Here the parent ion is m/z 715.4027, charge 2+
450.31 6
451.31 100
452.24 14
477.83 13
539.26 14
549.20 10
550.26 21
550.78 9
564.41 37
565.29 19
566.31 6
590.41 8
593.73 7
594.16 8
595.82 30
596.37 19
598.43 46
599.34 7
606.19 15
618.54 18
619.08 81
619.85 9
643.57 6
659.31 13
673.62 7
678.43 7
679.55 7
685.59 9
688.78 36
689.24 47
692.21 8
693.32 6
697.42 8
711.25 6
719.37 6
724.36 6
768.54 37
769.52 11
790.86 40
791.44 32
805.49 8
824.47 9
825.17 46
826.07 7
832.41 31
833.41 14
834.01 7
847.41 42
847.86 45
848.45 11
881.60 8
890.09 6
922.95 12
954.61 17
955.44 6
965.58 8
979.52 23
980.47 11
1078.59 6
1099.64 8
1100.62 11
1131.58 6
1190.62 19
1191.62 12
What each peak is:
451.31,y1
452.24,y1 M+1
549.20,b4
598.43,y2
599.34,y2 M+1
606.19,b5
719.37,b6
824.47,y4
832.41,b7
833.41,b7 M+1
881.60,y5
979.52,b8
980.47,b8 M+1
Call: [Acetyl]-TNQYGILFK[TMTpro]
Chance of being right: 0.99
Theoretical neutral mass: 1428.7938 Da
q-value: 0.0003
Protein match: Superkiller complex protein 8 (SKIC8, Q9GZS3)
Species: Homo sapiens
Neutral mass: 1428.791 Da
Residues the ladder does not order: T1-Y4

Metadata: The sample under study is from Homo sapiens. The sample: material: cultured cells; mixed conditions: mesothelioma patient-derived cell lines 7T, 8T, 13T and healthy primary control cells. Digest: trypsin. MS/MS on Orbitrap Fusion Lumos, fragmentation by CID. Expect fragment mass errors of up to 0.5 m/z.